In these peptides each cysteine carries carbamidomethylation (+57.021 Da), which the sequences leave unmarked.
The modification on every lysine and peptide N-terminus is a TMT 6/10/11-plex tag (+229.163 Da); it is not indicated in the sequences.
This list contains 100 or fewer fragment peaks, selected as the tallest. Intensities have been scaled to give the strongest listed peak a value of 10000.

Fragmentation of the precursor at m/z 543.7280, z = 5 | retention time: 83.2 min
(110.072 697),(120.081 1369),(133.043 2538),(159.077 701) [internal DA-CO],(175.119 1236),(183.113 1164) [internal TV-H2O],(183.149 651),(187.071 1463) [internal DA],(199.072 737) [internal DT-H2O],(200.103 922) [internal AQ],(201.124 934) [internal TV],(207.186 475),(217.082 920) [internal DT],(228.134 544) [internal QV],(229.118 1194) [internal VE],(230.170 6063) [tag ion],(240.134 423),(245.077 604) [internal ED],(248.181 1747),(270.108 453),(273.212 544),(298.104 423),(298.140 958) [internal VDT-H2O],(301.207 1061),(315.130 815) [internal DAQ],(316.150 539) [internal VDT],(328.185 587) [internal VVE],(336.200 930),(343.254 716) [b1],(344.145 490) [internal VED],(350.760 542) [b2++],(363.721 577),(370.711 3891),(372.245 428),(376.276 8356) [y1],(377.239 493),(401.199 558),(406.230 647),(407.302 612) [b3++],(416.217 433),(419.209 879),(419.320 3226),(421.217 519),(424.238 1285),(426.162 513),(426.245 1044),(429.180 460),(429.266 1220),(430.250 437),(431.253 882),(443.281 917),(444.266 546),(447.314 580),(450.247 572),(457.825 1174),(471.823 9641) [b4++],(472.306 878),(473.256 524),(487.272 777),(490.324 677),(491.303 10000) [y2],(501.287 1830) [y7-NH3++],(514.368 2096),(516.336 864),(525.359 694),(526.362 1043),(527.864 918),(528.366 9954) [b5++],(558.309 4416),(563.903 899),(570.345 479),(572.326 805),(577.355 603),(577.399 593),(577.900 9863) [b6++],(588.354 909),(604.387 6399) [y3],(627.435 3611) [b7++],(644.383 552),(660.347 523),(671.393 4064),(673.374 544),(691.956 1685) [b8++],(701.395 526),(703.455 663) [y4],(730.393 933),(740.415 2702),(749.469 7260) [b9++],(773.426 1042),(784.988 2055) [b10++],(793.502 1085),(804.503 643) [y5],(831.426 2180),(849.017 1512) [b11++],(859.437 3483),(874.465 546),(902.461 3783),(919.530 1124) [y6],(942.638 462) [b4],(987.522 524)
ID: LKLEIVVEDAQVDTVIDK - near certain
Modifications: only the fixed ones; Calculated monoisotopic mass: 2713.6086 Da; Precursor error: -1.8 ppm; Intensity explained: 57%; Bonds covered: 17 of 17; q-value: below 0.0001; From protein: Nitrogen regulatory protein P-II (glnB, P0A3F4); Location: 59-76; Organism: Synechococcus elongatus; Precursor neutral mass: 2713.604 Da

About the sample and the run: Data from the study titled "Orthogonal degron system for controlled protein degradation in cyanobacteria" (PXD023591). Source organism: Synechococcus elongatus PCC 7942 = FACHB-805. The sample: strain: PCC 7942; method: TMT labelling, nanoLC-MS/MS Q Exactive HF-X, HCD DDA; mixed conditions: uninduced, 2 h induced, 4 h induced degron system (3 replicates each). Protease for the digest: trypsin.